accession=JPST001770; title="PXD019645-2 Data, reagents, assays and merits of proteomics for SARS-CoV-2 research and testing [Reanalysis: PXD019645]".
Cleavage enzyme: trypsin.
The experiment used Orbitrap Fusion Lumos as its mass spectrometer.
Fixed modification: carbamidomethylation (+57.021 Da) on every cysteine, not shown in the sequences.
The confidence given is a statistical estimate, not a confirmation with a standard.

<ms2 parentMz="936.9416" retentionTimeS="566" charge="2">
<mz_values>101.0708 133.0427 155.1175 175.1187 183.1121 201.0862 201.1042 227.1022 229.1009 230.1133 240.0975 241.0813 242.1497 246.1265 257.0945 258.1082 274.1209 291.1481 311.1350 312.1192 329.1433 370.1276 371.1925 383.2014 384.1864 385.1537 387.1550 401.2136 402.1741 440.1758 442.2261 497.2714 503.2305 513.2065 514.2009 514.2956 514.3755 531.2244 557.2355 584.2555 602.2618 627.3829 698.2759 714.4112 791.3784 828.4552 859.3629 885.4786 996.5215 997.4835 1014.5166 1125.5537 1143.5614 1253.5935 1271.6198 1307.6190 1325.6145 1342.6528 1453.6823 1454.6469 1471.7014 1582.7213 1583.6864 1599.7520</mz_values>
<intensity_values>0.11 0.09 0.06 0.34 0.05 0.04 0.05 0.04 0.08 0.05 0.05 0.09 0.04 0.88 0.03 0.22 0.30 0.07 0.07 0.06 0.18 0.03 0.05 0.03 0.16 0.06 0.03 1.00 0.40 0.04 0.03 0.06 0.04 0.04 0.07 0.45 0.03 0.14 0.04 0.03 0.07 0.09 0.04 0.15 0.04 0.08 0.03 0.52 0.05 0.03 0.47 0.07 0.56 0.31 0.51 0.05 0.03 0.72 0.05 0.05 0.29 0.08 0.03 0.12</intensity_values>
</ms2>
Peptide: CLQEAQEEGNSILPER
Conf.: 99%
PTMs: only the fixed ones
Elemental formula: C76H125N23O30S
Theoretical neutral mass: 1871.8683 Da
Neutral mass: 1871.869 Da
Residues the ladder does not order: C1-L2, P14-E15
Fragment assignments:
175.1187 y1
401.2136 y3
514.2956 y4
627.3829 y5
714.4112 y6
828.4552 y7
885.4786 y8
1014.5166 y9
1143.5614 y10
1271.6198 y11
1342.6528 y12
1471.7014 y13
1599.7520 y14
274.1209 b2
402.1741 b3
531.2244 b4
602.2618 b5
859.3629 b7
383.2014 y3-H2O
384.1864 y3-NH3
497.2714 y4-NH3
996.5215 y9-H2O
997.4835 y9-NH3
1125.5537 y10-H2O
1253.5935 y11-H2O
1325.6145 y12-NH3
1453.6823 y13-H2O
1582.7213 y14-NH3
791.3784 y14-H2O++
385.1537 b3-NH3
513.2065 b4-H2O
514.2009 b4-NH3
584.2555 b5-H2O
1454.6469 b13-H2O
133.0427 a1
246.1265 a2
503.2305 a4
201.0862 int. EA
227.1022 int. PE
230.1133 int. QE-CO
240.0975 int. QE-H2O
242.1497 int. LQ
258.1082 int. QE
311.1350 int. QEA-H2O
329.1433 int. QEA
371.1925 int. LQE
442.2261 int. LQEA
101.0708 Imm-Q